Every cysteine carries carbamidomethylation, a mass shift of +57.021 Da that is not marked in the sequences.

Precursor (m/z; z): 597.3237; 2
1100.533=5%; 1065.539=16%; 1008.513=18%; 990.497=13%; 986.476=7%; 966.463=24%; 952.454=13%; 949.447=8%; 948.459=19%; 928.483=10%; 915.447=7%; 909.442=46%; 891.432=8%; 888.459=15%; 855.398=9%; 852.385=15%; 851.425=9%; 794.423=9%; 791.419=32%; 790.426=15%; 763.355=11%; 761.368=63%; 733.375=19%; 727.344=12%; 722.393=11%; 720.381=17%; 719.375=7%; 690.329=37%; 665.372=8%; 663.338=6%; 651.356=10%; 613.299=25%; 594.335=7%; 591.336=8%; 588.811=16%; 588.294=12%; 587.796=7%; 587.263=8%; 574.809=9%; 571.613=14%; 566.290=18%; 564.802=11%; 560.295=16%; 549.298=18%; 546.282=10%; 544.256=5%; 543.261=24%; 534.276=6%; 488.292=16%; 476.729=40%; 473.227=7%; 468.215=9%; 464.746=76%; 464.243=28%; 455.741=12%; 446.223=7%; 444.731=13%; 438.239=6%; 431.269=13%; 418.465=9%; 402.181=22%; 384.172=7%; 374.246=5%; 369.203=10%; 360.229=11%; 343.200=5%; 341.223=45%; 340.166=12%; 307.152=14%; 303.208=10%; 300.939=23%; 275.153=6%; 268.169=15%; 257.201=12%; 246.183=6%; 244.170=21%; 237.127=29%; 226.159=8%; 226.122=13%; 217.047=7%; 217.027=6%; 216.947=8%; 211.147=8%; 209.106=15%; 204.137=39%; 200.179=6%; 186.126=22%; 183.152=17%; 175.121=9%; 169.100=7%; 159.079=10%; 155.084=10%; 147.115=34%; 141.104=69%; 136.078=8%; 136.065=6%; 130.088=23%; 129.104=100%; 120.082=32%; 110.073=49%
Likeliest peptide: none found
Precursor neutral mass: 1192.633 Da

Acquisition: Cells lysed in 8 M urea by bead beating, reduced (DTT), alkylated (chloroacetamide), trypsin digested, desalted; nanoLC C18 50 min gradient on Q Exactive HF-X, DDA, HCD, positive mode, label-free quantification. The sample: material: bacterial cells; medium: meat simulation medium; time: exponential growth phase. Protease: trypsin. Instrument and fragmentation method: Q Exactive HF-X, HCD.